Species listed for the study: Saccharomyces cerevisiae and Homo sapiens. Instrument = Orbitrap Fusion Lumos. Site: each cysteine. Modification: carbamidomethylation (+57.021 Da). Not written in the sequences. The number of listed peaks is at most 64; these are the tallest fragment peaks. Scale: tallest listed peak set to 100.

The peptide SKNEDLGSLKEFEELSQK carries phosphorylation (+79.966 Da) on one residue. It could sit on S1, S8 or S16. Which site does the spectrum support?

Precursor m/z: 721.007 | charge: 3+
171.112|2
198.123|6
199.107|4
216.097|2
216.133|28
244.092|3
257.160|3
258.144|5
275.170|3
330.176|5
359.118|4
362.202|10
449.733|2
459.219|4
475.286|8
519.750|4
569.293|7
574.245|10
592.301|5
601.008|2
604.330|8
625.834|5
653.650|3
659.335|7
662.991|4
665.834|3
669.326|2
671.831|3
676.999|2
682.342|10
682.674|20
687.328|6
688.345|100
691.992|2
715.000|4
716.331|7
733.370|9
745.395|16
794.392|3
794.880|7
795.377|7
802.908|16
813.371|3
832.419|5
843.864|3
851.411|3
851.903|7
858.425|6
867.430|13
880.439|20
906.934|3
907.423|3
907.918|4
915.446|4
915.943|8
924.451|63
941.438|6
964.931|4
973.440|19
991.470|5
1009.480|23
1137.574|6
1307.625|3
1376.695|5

Looking at b2 at 216.133, b5 at 574.245 and y16++ at 973.440, the match is with S8, not with S1. A fit to y3 at 362.202, y7 at 880.439 and y8 at 1009.480 is obtained with S8 and not with S16. Assigned site S8: SKNEDLGS(+79.97)LKEFEELSQK.

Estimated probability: 99%
Annotation: 171.112 internal LG, 198.123 b2-H2O, 199.107 b2-NH3, 216.097 internal SQ, 216.133 b2, 244.092 internal NE, 257.160 y2-H2O, 258.144 y2-NH3, 275.170 y2, 330.176 b3, 359.118 internal NED, 362.202 y3, 459.219 b4, 475.286 y4, 569.293 y9++, 574.245 b5, 592.301 b11-H3PO4++, 604.330 y5, 625.834 y10++, 659.335 a6, 665.834 b12-H3PO4++, 687.328 b6, 688.345 parent-H3PO4+++, 691.992 y17+++, 715.000 parent-H2O+++, 733.370 y6, 745.395 y13-H3PO4++, 794.392 y13++, 794.880 b14-H3PO4++, 795.377 b14-H3PO4++ isotope, 802.908 y14-H3PO4++, 813.371 b8-H3PO4, 843.864 b14++, 851.411 b15-H3PO4++, 851.903 y14++, 867.430 y15-H3PO4++, 880.439 y7, 924.451 y16-H3PO4++, 964.931 y16-NH3++, 973.440 y16++, 991.470 y8-H2O, 1009.480 y8, 1137.574 y9, 1376.695 y12-H3PO4